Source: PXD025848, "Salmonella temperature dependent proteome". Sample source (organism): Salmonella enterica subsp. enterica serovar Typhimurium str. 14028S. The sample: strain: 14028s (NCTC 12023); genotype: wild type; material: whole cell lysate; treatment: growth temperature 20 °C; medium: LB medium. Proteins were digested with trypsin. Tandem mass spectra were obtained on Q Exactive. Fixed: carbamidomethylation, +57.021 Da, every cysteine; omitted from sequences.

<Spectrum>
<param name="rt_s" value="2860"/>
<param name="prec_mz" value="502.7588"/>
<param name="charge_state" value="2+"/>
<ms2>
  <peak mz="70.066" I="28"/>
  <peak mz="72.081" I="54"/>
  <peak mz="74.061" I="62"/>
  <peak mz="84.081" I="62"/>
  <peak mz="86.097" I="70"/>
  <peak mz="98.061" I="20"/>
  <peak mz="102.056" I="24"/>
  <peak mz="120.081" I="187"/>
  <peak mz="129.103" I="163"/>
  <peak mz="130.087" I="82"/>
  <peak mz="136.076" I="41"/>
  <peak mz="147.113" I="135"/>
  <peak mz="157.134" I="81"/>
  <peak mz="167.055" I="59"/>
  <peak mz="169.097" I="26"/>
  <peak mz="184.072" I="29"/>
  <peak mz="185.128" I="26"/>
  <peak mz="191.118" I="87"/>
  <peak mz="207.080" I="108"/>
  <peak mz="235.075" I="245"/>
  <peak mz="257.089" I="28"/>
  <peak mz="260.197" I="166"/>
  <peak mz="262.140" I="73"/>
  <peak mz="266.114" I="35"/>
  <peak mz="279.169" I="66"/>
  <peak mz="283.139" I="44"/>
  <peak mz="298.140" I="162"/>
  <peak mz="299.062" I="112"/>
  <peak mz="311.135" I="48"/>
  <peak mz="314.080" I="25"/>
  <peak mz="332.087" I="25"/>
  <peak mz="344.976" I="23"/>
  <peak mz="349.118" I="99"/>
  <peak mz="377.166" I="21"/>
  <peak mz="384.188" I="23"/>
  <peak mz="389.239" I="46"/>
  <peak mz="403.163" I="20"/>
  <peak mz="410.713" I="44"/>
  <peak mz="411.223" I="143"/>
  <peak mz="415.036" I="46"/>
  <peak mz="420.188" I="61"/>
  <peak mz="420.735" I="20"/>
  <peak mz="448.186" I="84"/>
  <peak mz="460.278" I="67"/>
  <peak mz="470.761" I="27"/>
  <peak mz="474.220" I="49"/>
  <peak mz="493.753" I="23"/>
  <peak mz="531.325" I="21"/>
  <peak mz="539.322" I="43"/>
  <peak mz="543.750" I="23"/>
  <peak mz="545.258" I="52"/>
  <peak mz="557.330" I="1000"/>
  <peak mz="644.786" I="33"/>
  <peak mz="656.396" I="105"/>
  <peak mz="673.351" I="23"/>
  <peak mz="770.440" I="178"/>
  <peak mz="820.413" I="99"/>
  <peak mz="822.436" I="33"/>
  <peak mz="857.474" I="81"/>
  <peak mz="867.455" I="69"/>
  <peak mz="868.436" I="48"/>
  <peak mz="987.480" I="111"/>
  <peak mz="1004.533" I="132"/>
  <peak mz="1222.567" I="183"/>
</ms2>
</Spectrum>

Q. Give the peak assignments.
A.
70.066	immonium P
72.081	immonium V
84.081	immonium K-NH3
86.097	immonium L/I
102.056	immonium E
129.103	y1-H2O
130.087	y1-NH3
147.113	y1
169.097	internal-PA
207.080	a2
235.075	b2
260.197	y2
279.169	y5²⁺
298.140	internal-PAE
349.118	b3
384.188	b4-CH4SO
389.239	y3
411.223	internal-PAEL
448.186	b4
460.278	y4
470.761	parent-CH4SO²⁺
493.753	parent-H2O²⁺
539.322	y5-H2O
557.330	y5
656.396	y6
770.440	y7
857.474	y8

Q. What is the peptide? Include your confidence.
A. M(ox)SNVPAELK
Match probability: 0.99

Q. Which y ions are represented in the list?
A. y1, y2, y3, y4, y5, y6, y7 and y8.